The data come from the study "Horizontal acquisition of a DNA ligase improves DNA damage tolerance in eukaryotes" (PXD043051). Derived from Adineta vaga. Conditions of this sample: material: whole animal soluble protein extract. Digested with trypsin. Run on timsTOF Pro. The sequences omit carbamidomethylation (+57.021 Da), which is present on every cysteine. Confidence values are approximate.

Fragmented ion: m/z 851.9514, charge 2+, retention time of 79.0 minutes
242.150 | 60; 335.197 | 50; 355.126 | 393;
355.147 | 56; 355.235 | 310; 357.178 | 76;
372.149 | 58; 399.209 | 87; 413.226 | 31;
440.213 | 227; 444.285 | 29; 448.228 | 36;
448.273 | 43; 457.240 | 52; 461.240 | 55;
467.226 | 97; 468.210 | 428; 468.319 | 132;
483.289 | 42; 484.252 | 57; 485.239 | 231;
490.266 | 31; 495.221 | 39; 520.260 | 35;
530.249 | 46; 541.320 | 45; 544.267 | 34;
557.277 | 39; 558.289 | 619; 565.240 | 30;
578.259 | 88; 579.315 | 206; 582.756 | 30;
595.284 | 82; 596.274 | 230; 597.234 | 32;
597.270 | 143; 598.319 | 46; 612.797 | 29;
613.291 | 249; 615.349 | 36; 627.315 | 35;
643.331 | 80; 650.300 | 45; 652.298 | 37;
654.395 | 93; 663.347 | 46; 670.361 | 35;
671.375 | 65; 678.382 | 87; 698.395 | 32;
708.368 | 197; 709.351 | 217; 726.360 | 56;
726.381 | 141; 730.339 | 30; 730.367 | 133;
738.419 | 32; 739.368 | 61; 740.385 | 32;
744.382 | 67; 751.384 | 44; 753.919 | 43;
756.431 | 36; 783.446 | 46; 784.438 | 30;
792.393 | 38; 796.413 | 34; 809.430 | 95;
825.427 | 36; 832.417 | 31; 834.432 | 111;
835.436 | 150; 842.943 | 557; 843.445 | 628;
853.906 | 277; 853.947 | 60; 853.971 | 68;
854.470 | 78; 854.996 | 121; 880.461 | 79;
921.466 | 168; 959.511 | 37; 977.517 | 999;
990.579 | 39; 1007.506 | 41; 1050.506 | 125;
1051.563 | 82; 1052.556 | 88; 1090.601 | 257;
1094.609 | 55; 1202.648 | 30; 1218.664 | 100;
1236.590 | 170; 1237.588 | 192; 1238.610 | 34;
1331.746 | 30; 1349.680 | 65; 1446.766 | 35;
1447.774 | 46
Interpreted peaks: {"242.150": "int. LQ", "335.197": "y3", "355.126": "b3-NH3", "355.235": "int. LQL", "357.178": "int. QDL", "372.149": "b3", "399.209": "int. PAMV", "448.273": "y4", "457.240": "a4", "467.226": "b4-H2O", "468.210": "b4-NH3", "485.239": "b4", "530.249": "int. PAMVM", "579.315": "y5", "595.284": "b5-H2O", "596.274": "b5-NH3", "613.291": "b5", "643.331": "int. PAMVML", "678.382": "y6", "708.368": "b6-H2O", "709.351": "b6-NH3", "726.381": "b6", "792.393": "y7-NH3", "809.430": "y7", "842.943": "parent-H2O++", "843.445": "parent-NH3++", "880.461": "y8", "959.511": "y9-H2O", "977.517": "y9", "1007.506": "b9-H2O", "1090.601": "y10", "1218.664": "y11", "1237.588": "b11-H2O", "1238.610": "b11-NH3", "1331.746": "y12", "1446.766": "y13", "1447.774": "y13 13C"}
Suggested sequence: QQDLQLPAMVMLTSK - very strong, 99%
Molecular formula: C73H127N19O23S2
Precursor mass error: +5.2 ppm
Matched intensity: 58%
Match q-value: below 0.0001
Precursor neutral mass: 1701.888 Da